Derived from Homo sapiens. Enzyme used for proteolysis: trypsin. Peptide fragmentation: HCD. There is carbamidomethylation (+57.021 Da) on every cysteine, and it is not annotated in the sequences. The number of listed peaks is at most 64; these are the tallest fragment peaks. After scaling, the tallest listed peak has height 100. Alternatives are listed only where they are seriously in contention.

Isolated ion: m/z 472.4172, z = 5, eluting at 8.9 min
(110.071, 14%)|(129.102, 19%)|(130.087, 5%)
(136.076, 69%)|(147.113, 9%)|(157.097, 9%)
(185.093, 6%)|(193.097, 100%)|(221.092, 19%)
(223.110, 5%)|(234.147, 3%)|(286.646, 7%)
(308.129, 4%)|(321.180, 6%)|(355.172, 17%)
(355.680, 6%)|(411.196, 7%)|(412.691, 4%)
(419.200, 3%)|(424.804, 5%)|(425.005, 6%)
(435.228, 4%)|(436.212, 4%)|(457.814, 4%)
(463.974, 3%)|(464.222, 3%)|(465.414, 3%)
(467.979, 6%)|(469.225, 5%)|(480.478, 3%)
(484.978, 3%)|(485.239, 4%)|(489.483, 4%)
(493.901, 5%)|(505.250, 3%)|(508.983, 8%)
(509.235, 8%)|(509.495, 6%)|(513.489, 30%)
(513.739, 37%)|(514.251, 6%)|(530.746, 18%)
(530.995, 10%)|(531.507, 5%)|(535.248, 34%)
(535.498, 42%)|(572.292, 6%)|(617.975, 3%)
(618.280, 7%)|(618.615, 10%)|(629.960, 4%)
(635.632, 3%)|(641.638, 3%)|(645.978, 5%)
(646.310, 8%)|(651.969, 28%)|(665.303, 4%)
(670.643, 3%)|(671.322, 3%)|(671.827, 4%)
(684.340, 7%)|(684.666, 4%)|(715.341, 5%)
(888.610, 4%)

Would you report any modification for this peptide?
Yes. Reportable: deamidation on N14.

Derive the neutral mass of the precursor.
2357.050 Da, from (m/z − 1.00728) × 5.

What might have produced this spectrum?
GYSPTHREEEYGKN[Deamidated]HHNSSK
Match probability: 90%
Runners-up: GYSPTHREEEYGKNHHN[Deamidated]SSK (5%); GYSPTHREEEYGKNHHNSSK via the M+1 peak (5%)

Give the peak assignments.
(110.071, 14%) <immonium H>|(129.102, 19%) <y1-H2O>|(130.087, 5%) <y1-NH3>
(136.076, 69%) <immonium Y>|(147.113, 9%) <y1>|(157.097, 9%) <SP-CO internal>
(185.093, 6%) <SP internal>|(193.097, 100%) <a2>|(221.092, 19%) <b2>
(223.110, 5%) <?>|(234.147, 3%) <y2>|(286.646, 7%) <y5^2+>
(308.129, 4%) <b3>|(321.180, 6%) <y3>|(355.172, 17%) <y6^2+>
(355.680, 6%) <?>|(411.196, 7%) <?>|(412.691, 4%) <y7^2+>
(419.200, 3%) <?>|(424.804, 5%) <?>|(425.005, 6%) <?>
(435.228, 4%) <y4>|(436.212, 4%) <?>|(457.814, 4%) <?>
(463.974, 3%) <?>|(464.222, 3%) <YGKN[Deamidated] internal>|(465.414, 3%) <?>
(467.979, 6%) <?>|(469.225, 5%) <?>|(480.478, 3%) <?>
(484.978, 3%) <?>|(485.239, 4%) <?>|(489.483, 4%) <?>
(493.901, 5%) <?>|(505.250, 3%) <y9^2+>|(508.983, 8%) <?>
(509.235, 8%) <?>|(509.495, 6%) <?>|(513.489, 30%) <?>
(513.739, 37%) <?>|(514.251, 6%) <?>|(530.746, 18%) <?>
(530.995, 10%) <?>|(531.507, 5%) <?>|(535.248, 34%) <?>
(535.498, 42%) <?>|(572.292, 6%) <y5>|(617.975, 3%) <?>
(618.280, 7%) <y15^3+>|(618.615, 10%) <y15^3+ isotope>|(629.960, 4%) <?>
(635.632, 3%) <?>|(641.638, 3%) <?>|(645.978, 5%) <?>
(646.310, 8%) <?>|(651.969, 28%) <y16^3+>|(665.303, 4%) <?>
(670.643, 3%) <?>|(671.322, 3%) <?>|(671.827, 4%) <?>
(684.340, 7%) <?>|(684.666, 4%) <?>|(715.341, 5%) <?>
(888.610, 4%) <?>

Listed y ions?
y1, y2, y3, y4, y5, y6, y7, y9, y15 and y16.